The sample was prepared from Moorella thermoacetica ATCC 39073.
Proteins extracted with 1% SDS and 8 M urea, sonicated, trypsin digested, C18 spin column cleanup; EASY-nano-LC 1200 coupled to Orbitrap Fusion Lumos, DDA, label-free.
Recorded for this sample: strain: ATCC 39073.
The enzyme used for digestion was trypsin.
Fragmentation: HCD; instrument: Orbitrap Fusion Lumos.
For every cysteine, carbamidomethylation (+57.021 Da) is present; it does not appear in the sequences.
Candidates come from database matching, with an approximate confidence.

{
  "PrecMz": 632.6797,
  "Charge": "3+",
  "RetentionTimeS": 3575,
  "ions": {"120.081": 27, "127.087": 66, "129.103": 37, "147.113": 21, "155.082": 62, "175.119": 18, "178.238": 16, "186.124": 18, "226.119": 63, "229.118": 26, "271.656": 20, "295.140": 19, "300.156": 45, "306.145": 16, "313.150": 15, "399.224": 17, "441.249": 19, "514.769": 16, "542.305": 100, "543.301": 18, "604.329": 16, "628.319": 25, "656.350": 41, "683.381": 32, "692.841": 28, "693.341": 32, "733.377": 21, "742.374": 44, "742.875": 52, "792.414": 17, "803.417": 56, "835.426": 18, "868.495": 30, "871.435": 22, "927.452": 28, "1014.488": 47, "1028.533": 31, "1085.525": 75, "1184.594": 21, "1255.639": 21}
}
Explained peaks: imm F at 120.08 | y1 at 175.12 | b2 at 186.12 | y5++ at 271.66 | int PPVF at 441.25 | y9++ at 514.77 | y5 at 542.31 | y6 at 656.35 | int PPVFIE at 683.38 | y7 at 803.42 | b8 at 868.50 | y9 at 1028.53
Putative peptide: GKPPVFIEPQFNPQAAR [0.90]
Modified residues: none
Chemical formula: C88H134N24O23
Error: +6.3 ppm
Explained intensity: 31%
Bond coverage: 6 of 16
Neutral mass: 1895.017 Da
Probable co-eluting peptide: GPASVVEAVASGHEAAESVK [z=3] - y1 at 147.11 | b2 at 155.08 | b3 at 226.12 | b4 at 313.15 | y6 at 604.33 | y7 at 733.38 | y9 at 927.45 | y10 at 1014.49 | y11 at 1085.53 | y12 at 1184.59 | y13 at 1255.64